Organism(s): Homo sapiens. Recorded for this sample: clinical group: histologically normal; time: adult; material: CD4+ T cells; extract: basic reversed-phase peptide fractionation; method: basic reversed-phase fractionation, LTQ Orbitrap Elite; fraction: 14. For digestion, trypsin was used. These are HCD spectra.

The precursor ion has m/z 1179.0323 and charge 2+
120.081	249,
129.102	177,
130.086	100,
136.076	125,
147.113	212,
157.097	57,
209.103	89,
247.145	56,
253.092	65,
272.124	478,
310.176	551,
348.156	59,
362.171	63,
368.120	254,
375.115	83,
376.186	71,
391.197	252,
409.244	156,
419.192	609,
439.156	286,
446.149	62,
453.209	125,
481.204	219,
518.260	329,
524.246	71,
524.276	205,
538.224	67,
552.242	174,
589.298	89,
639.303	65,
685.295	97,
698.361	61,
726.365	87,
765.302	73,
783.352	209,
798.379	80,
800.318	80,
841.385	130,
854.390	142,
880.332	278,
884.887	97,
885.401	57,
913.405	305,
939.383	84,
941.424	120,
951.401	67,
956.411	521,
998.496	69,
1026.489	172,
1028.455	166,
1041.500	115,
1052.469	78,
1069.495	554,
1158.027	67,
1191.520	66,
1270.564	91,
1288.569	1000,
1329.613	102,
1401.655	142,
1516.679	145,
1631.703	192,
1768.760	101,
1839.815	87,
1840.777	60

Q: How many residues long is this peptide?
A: The peptide has 21 residues.

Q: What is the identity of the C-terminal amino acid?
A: K, lysine.

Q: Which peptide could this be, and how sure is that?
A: (+43.01)-IDFVAHDDIPYSSAGSDDVYK (99%)

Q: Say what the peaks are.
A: 147.113 [y1], 310.176 [y2], 409.244 [y3], 524.276 [y4], 639.303 [y5], 783.352 [y7], 854.390 [y8], 941.424 [y9], 1028.455 [y10], 1191.520 [y11], 1288.569 [y12], 1401.655 [y13], 1516.679 [y14], 1768.760 [y16], 884.887 [y16^2], 1839.815 [y17], 157.097 [b1], 272.124 [b2], 419.192 [b3], 518.260 [b4], 589.298 [b5], 841.385 [b7], 956.411 [b8], 1069.495 [b9], 1329.613 [b11], 130.086 [y1-NH3], 1270.564 [y12-H2O], 129.102 [a1], 391.197 [a3], 1041.500 [a9], 209.103 [internal-AH], 247.145 [internal-FV], 253.092 [internal-HD], 348.156 [internal-PYS], 362.171 [internal-DFV], 368.120 [internal-HDD], 375.115 [internal-GSDD], 439.156 [internal-AHDD], 481.204 [internal-HDDI], 120.081 [Imm-F], 136.076 [Imm-Y]

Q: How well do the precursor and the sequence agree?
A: Using the theoretical m/z of 1179.0320, one obtains an error of +0.2 ppm.

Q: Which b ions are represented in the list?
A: b1, b2, b3, b4, b5, b7, b8, b9 and b11.

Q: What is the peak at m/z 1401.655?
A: mz=1401.655; ion=y13; description=the last 13 residues (IPYSSAGSDDVYK), charge 1+

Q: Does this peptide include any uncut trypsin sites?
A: No missed cleavages.